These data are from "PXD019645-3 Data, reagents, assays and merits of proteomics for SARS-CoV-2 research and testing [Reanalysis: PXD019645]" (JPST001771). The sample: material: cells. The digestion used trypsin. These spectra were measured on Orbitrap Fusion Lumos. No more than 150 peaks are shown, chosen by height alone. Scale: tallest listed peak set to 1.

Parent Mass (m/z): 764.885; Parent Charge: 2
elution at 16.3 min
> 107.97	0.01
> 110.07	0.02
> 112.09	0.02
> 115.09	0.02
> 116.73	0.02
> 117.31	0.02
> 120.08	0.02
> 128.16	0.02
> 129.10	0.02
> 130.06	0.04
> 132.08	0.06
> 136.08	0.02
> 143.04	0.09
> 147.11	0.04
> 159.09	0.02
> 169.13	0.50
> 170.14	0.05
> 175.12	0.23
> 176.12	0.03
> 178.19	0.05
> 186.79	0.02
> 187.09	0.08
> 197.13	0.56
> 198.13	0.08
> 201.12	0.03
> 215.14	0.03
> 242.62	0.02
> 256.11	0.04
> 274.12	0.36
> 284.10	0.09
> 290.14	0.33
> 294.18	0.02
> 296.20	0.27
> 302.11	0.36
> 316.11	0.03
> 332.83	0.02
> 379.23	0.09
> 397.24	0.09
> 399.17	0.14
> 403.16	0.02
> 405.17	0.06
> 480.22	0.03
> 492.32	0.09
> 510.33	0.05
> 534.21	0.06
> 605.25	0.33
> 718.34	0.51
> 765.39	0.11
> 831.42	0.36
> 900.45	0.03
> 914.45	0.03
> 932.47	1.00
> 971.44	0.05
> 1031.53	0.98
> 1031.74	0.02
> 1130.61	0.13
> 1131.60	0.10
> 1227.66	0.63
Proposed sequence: DWPVVTLIAEDDR
Chance of being right: 99%
Theoretical neutral mass: 1527.7569 Da
Matched intensity: 86%
Backbone bonds with an ion: 11 of 12
Neutral mass: 1527.755 Da
Stretches of unproven order: D1-W2
Explained peaks:
immonium R-NH3	112.09
immonium W	159.09
PV-CO internal	169.13
PV-CO internal+i	170.14
y1	175.12
PV internal	197.13
PV internal+i	198.13
VT internal	201.12
TL internal	215.14
a2	274.12
b2-H2O	284.10
y2	290.14
PVV internal	296.20
b2	302.11
AED internal	316.11
PVVT internal	397.24
b3	399.17
y3	405.17
b4-H2O	480.22
PVVTL internal	510.33
y4	534.21
y5	605.25
y6	718.34
y7	831.42
y8-H2O	914.45
y8	932.47
y9	1031.53
y10	1130.61
y11	1227.66